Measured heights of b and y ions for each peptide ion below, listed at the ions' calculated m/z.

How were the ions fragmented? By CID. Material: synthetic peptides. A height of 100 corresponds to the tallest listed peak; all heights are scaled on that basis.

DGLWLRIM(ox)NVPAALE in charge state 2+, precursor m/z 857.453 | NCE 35
1566.846;1 (b14), 1453.762;5 (b13), 1428.767;1 (y12), 1382.725;5 (b12)
1311.688;1 (b11), 1242.688;3 (y11), 1214.635;99 (b10), 1129.603;6 (y10)
1115.567;6 (b9), 1001.524;7 (b8), 973.502;3 (y9), 860.418;1 (y8)
799.940;2 (y14^2+), 783.927;100 (b14^2+), 771.429;1 (y13^2+), 741.404;6 (b6)
727.385;66 (b13^2+), 714.887;3 (y12^2+), 713.383;7 (y7), 691.866;9 (b12^2+)
656.348;3 (b11^2+), 621.847;1 (y11^2+), 607.821;5 (b10^2+), 599.340;5 (y6)
585.303;3 (b5), 565.305;1 (y10^2+), 558.287;1 (b9^2+), 501.266;10 (b8^2+)
500.271;56 (y5), 472.219;1 (b4), 403.219;1 (y4), 332.182;2 (y3)
286.140;1 (b3), 261.145;1 (y2)

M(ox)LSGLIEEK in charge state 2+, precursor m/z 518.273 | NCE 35
889.434;5 (b8), 888.504;4 (y8), 775.420;100 (y7), 760.391;9 (b7)
688.388;31 (y6), 631.366;10 (y5), 631.348;10 (b6), 444.755;1 (y8^2+)
405.198;20 (y3), 405.180;20 (b4), 388.213;2 (y7^2+), 348.159;9 (b3)
316.187;1 (y5^2+), 276.155;13 (y2), 261.127;35 (b2), 147.113;1 (y1)

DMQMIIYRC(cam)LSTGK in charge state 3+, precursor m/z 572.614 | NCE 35
1341.702;1 (y11), 1324.621;1 (b10), 1211.537;1 (b9), 1097.577;1 (y9)
1051.506;1 (b8), 984.493;1 (y8), 895.405;1 (b7), 821.430;1 (y7)
785.365;2 (b13^2+), 756.854;1 (b12^2+), 735.384;100 (y12^2+), 732.342;3 (b6)
706.330;2 (b11^2+), 671.354;58 (y11^2+), 665.329;3 (y6), 662.814;2 (b10^2+)
619.258;5 (b5), 606.272;25 (b9^2+), 605.834;25 (y10^2+), 549.292;17 (y9^2+)
526.257;4 (b8^2+), 506.174;5 (b4), 505.298;1 (y5), 492.750;8 (y8^2+)
411.219;3 (y7^2+), 392.214;2 (y4), 375.133;6 (b3), 333.168;1 (y6^2+)
305.182;1 (y3), 253.153;1 (y5^2+), 247.075;6 (b2), 204.134;1 (y2)
153.095;1 (y3^2+)

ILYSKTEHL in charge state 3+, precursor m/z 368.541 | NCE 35
877.441;1 (y7), 835.456;1 (b7), 714.378;1 (y6), 706.413;1 (b6)
627.346;1 (y5), 605.366;1 (b5), 499.251;1 (y4), 495.766;42 (y8^2+)
486.761;5 (b8^2+), 477.271;1 (b4), 439.224;100 (y7^2+), 418.232;1 (b7^2+)
398.203;1 (y3), 390.239;1 (b3), 357.693;1 (y6^2+), 314.177;1 (y5^2+)
303.186;1 (b5^2+), 269.161;1 (y2), 250.129;1 (y4^2+), 227.175;11 (b2)
135.084;1 (y2^2+), 132.102;1 (y1)

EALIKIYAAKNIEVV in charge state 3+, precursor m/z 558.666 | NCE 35
1119.641;1 (y10), 1101.667;1 (b10), 1006.557;1 (y9), 973.572;2 (b9)
902.535;2 (b8), 843.493;1 (y8), 831.497;1 (b7), 778.956;100 (b14^2+)
772.456;2 (y7), 737.456;4 (y13^2+), 729.422;32 (b13^2+), 701.419;2 (y6)
680.914;3 (y12^2+), 668.434;1 (b6), 664.900;3 (b12^2+), 624.372;1 (y11^2+)
608.358;1 (b11^2+), 573.324;1 (y5), 551.337;1 (b10^2+), 487.289;2 (b9^2+)
459.281;4 (y4), 427.255;3 (b4), 422.250;1 (y8^2+), 416.252;1 (b7^2+)
386.732;1 (y7^2+), 351.213;1 (y6^2+), 346.197;2 (y3), 314.171;1 (b3)
278.179;1 (b5^2+), 217.155;5 (y2), 201.087;1 (b2)

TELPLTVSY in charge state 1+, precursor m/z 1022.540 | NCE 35
921.493;1 (y8), 841.467;31 (b8), 792.450;24 (y7), 754.435;100 (b7)
679.366;89 (y6), 655.366;17 (b6), 582.313;1 (y5), 554.318;9 (b5)
469.229;2 (y4), 441.234;2 (b4), 368.182;1 (y3), 344.182;2 (b3)

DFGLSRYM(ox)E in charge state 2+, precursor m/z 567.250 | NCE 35
1018.466;1 (y8), 986.440;16 (b8), 871.398;59 (y7), 839.405;16 (b7)
814.376;10 (y6), 701.292;100 (y5), 676.341;19 (b6), 614.260;13 (y4)
520.240;8 (b5), 509.737;6 (y8^2+), 493.724;24 (b8^2+), 458.159;15 (y3)
436.203;15 (y7^2+), 433.208;27 (b4), 420.206;1 (b7^2+), 407.692;1 (y6^2+)
351.150;1 (y5^2+), 338.674;1 (b6^2+), 320.124;37 (b3), 307.634;1 (y4^2+)
295.096;8 (y2), 263.103;19 (b2)

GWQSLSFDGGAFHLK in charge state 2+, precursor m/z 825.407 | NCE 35
1503.702;10 (b14), 1406.706;2 (y13), 1390.617;11 (b13), 1278.648;31 (y12)
1253.559;4 (b12), 1191.616;17 (y11), 1106.490;3 (b11), 1078.532;100 (y10)
1035.453;2 (b10), 991.500;40 (y9), 978.432;1 (b9), 921.410;10 (b8)
844.431;29 (y8), 806.383;10 (b7), 796.896;8 (y14^2+), 752.354;2 (b14^2+)
729.404;41 (y7), 703.857;15 (y13^2+), 695.812;25 (b13^2+), 672.383;6 (y6)
659.315;5 (b6), 639.828;3 (y12^2+), 615.361;6 (y5), 596.311;2 (y11^2+)
572.283;6 (b5), 544.324;12 (y4), 539.769;1 (y10^2+), 496.253;2 (y9^2+)
459.199;5 (b4), 397.256;6 (y3), 372.167;4 (b3), 365.206;1 (y7^2+)
260.197;2 (y2), 244.108;3 (b2)

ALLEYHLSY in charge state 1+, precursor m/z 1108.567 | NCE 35
1037.530;1 (y8), 927.493;46 (b8), 924.446;5 (y7), 840.461;100 (b7)
811.362;3 (y6), 727.377;51 (b6), 682.320;12 (y5), 590.318;3 (b5)
519.256;12 (y4), 427.255;1 (b4), 382.197;1 (y3)

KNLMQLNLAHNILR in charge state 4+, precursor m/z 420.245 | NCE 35
955.539;1 (b8), 842.455;1 (b7), 836.510;1 (y7), 752.427;1 (b13^2+)
728.412;3 (b6), 723.426;2 (y6), 718.414;1 (y12^2+), 652.389;3 (y5)
639.343;1 (b11^2+), 615.328;29 (b5), 596.352;24 (y10^2+), 582.321;1 (b10^2+)
532.322;91 (y9^2+), 517.293;7 (y13^3+), 515.330;7 (y4), 487.270;25 (b4)
479.278;6 (y12^3+), 478.273;20 (b8^2+), 475.780;100 (y8^2+), 464.259;6 (b12^3+)
441.584;10 (y11^3+), 426.564;4 (b11^3+), 401.287;18 (y3), 397.903;18 (y10^3+)
388.550;8 (b10^3+), 364.710;22 (b6^2+), 362.217;53 (y6^2+), 356.229;23 (b3)
355.217;16 (y9^3+), 326.698;23 (y5^2+), 317.523;10 (y8^3+), 308.168;32 (b5^2+)
288.203;6 (y2), 279.508;2 (y7^3+), 258.169;3 (y4^2+), 244.138;4 (b4^2+)
243.145;3 (b2), 218.134;1 (y5^3+), 201.147;1 (y3^2+), 175.119;7 (y1)
144.605;1 (y2^2+)

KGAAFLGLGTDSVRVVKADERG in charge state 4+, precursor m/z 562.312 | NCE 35
1431.755;1 (y13), 1330.707;1 (y12), 1217.652;1 (b13), 1215.680;1 (y11)
1128.648;3 (y10), 1118.584;1 (b12), 1059.569;1 (y21^2+), 1031.552;2 (b11)
1031.058;1 (y20^2+), 1029.580;1 (y9), 995.539;1 (y19^2+), 960.021;1 (y18^2+)
943.528;1 (b19^2+), 916.525;1 (b10), 886.487;7 (y17^2+), 873.479;1 (y8)
850.496;5 (b17^2+), 829.945;34 (y16^2+), 815.477;6 (b9), 801.434;9 (y15^2+)
786.449;13 (b16^2+), 774.410;1 (y7), 758.456;11 (b8), 744.892;100 (y14^2+)
736.915;14 (b15^2+), 724.403;2 (b21^3+), 716.381;25 (y13^2+), 706.715;47 (y21^3+)
687.380;2 (b14^2+), 675.342;9 (y6), 672.369;2 (b20^3+), 665.857;27 (y12^2+)
664.029;5 (y19^3+), 645.372;32 (b7), 640.350;2 (y18^3+), 629.355;27 (b19^3+)
609.330;3 (b13^2+), 608.344;16 (y11^2+), 591.327;8 (y17^3+), 588.350;7 (b6)
567.333;1 (b17^3+), 564.828;1 (y10^2+), 553.632;44 (y16^3+), 547.247;16 (y5)
534.625;8 (y15^3+), 516.280;2 (b11^2+), 515.294;3 (y9^2+), 476.210;9 (y4)
475.266;12 (b5), 458.589;5 (b14^3+), 444.241;3 (y12^3+), 437.243;1 (y8^2+)
408.242;1 (b9^2+), 405.898;13 (y11^3+), 387.709;1 (y7^2+), 379.732;1 (b8^2+)
376.888;1 (y10^3+), 361.183;29 (y3), 338.175;2 (y6^2+), 328.198;1 (b4)
323.190;2 (b7^2+), 294.679;1 (b6^2+), 274.127;2 (y5^2+), 257.161;1 (b3)
238.137;1 (b5^2+), 232.140;3 (y2), 186.124;1 (b2), 181.095;1 (y3^2+)

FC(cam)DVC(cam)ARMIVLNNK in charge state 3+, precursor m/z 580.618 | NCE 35
1252.563;1 (b10), 1218.645;1 (y10), 1153.495;1 (b9), 1058.614;1 (y9)
1040.411;1 (b8), 987.577;1 (y8), 909.371;1 (b7), 831.476;1 (y7)
797.370;25 (b13^2+), 796.889;25 (y13^2+), 753.269;1 (b6), 740.349;1 (b12^2+)
716.874;100 (y12^2+), 700.435;2 (y6), 683.327;1 (b11^2+), 682.232;1 (b5)
659.360;15 (y11^2+), 626.785;1 (b10^2+), 609.826;11 (y10^2+), 587.351;4 (y5)
529.811;3 (y9^2+), 522.202;2 (b4), 520.709;3 (b8^2+), 494.292;3 (y8^2+)
488.283;3 (y4), 455.189;2 (b7^2+), 423.133;4 (b3), 416.241;1 (y7^2+)
375.199;2 (y3), 350.721;1 (y6^2+), 308.106;8 (b2), 294.179;1 (y5^2+)
261.156;1 (y2), 188.103;1 (y3^2+)